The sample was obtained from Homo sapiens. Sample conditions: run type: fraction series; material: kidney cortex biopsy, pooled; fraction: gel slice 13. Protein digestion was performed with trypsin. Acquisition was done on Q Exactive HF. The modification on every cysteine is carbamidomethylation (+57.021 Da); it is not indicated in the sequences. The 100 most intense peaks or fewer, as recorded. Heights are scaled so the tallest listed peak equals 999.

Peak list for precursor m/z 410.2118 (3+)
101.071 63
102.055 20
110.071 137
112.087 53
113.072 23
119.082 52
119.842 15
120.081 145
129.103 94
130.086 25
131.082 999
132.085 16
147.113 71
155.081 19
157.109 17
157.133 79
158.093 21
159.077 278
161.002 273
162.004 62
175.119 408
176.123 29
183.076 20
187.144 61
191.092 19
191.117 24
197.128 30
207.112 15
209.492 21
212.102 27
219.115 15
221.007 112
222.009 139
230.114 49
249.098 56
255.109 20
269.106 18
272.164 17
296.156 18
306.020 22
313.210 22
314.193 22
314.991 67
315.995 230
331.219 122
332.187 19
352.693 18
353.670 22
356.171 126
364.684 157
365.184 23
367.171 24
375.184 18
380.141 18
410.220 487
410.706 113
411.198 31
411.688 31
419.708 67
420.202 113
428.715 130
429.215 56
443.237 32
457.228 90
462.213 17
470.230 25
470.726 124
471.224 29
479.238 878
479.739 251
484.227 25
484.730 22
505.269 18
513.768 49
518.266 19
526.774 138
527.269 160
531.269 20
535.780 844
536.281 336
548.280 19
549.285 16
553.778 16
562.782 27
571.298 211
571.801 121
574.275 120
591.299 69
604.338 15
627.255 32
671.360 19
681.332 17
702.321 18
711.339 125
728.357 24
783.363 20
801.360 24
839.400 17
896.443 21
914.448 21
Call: SALTQHMERR
P(correct): 0.99
Modified residues: none; Calculated mass: 1227.6142 Da; Precursor mass error: -0.5 ppm; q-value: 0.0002; Source protein: Alanine--glyoxylate aminotransferase 2, mitochondrial (AGXT2, Q9BYV1); Precursor neutral mass: 1227.614 Da
Peak labels:
ion	m/z
immonium Q	101.071
immonium E	102.055
immonium H	110.071
immonium R-NH3	112.087
a2	131.082
a2 isotope	132.085
y1-H2O	157.109
y1-NH3	158.093
b2	159.077
y1	175.119
y1 isotope	176.123
int. TQ-H2O	212.102
int. TQ	230.114
int. HM	269.106
b3	272.164
y4(2+)	296.156
y2-H2O	313.210
y2-NH3	314.193
y2	331.219
y5-NH3(2+)	356.171
y5(2+)	364.684
y5(2+) isotope	365.184
int. TQH	367.171
y6-H2O(2+)	419.708
y6-NH3(2+)	420.202
y6(2+)	428.715
y6(2+) isotope	429.215
y3-NH3	443.237
y7-H2O(2+)	470.230
y7-NH3(2+)	470.726
y7-NH3(2+) isotope	471.224
y7(2+)	479.238
y7(2+) isotope	479.739
y8-H2O(2+)	526.774
y8-NH3(2+)	527.269
y8(2+)	535.780
y8(2+) isotope	536.281
y9-NH3(2+)	562.782
y9(2+)	571.298
y9(2+) isotope	571.801
y4-NH3	574.275
y4	591.299
y5-NH3	711.339
y5	728.357
y6-NH3	839.400